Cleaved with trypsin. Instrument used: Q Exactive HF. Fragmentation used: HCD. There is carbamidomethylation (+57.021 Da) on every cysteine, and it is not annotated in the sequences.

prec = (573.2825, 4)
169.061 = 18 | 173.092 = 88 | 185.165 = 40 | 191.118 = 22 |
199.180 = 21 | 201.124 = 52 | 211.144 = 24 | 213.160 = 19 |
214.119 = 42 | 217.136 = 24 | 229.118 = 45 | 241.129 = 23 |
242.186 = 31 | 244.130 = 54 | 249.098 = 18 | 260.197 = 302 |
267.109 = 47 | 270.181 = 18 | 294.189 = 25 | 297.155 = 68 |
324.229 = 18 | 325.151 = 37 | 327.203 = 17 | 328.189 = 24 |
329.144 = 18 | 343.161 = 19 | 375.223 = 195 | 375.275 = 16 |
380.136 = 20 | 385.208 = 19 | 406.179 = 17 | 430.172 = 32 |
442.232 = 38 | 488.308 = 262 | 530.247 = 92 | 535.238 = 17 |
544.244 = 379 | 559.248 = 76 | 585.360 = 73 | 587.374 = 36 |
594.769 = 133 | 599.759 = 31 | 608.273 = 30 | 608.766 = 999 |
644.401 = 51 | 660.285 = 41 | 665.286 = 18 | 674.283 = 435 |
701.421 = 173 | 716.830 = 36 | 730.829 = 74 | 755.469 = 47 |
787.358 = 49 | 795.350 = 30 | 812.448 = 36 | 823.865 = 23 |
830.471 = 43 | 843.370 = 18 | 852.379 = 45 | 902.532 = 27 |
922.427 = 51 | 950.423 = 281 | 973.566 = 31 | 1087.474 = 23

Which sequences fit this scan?
  TREGN(+0.98)DLYHEMIEGGVIDLK, fairly high

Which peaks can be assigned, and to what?
185.17 internal VI-CO; 201.12 internal DL-CO; 213.16 internal VI; 214.12 internal GGV; 229.12 internal DL; 241.13 b2-NH3; 242.19 y2-H2O; 249.10 internal HE-H2O; 260.20 y2; 267.11 internal HE; 270.18 internal GVI; 294.19 y5^2; 327.20 internal GGVI; 328.19 internal VID; 343.16 internal EGGV; 375.22 y3; 385.21 internal GVID; 406.18 b10^3; 430.17 internal YHE; 488.31 y4; 535.24 b9-H2O^2; 544.24 b9^2; 559.25 b5; 587.37 y5; 599.76 b10-H2O^2; 608.77 b10^2; 644.40 y6; 665.29 b11-H2O^2; 701.42 y7; 730.83 b12^2; 787.36 b7; 795.35 b13^2; 812.45 y8-H2O; 823.87 b14^2; 830.47 y8; 843.37 b15-H2O^2; 852.38 b15^2; 922.43 a8; 950.42 b8; 1087.47 b9

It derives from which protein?
ATP synthase subunit beta, mitochondrial (atp-2, P46561, Caenorhabditis elegans), residues 249 to 268.

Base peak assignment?
The peak at m/z 608.766 belongs to b10^2, i.e. the first 10 residues (TREGNDLYHE), charge 2+.

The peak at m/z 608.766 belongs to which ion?
The ion b10^2 accounts for m/z 608.766: the first 10 residues (TREGNDLYHE), charge 2+.

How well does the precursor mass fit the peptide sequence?
The calculated m/z comes out at 573.2810, for an error of +2.7 ppm.